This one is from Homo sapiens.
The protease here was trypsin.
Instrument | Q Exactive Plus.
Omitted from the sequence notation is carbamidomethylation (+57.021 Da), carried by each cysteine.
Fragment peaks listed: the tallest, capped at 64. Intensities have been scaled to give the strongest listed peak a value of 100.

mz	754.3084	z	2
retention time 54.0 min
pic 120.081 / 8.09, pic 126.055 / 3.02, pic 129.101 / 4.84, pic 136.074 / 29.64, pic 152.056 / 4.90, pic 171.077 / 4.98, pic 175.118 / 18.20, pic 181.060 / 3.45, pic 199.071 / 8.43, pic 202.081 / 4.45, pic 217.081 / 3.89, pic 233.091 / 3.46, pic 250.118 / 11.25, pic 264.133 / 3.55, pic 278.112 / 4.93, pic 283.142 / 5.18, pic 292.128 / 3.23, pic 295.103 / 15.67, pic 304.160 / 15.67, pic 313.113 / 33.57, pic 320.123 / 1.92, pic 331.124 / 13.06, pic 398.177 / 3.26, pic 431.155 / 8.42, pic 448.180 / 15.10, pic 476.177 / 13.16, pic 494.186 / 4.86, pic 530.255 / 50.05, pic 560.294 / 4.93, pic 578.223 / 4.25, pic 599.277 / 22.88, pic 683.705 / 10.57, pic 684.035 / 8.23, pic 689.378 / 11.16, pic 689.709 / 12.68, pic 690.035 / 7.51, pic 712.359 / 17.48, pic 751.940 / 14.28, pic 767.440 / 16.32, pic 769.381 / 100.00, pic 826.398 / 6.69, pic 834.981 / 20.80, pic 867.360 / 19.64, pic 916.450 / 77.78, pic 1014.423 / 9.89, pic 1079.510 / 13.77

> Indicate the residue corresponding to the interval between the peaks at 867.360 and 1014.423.
The peaks are 147.063 apart, matching phenylalanine (F) with residue mass 147.068.

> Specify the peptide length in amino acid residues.
12 residues in total.

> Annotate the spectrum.
y1 at 175.118 | y2 at 304.160 | y4 at 530.255 | y7 at 867.360 | y8 at 1014.423 | b2 at 217.081 | b3 at 331.124 | b4 at 494.186 | y5-H3PO4 at 599.277 | y6-H3PO4 at 712.359 | y7-H3PO4 at 769.381 | y8-H3PO4 at 916.450 | y9-H3PO4 at 1079.510 | b2-H2O at 199.071 | b3-H2O at 313.113 | b4-H2O at 476.177 | internal SN at 202.081 | internal NY-CO at 250.118 | internal NY at 278.112 | imm(F) at 120.081 | imm(Y) at 136.074

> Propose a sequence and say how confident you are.
* ESNYFGLS(ph)PEER (prob. 99%)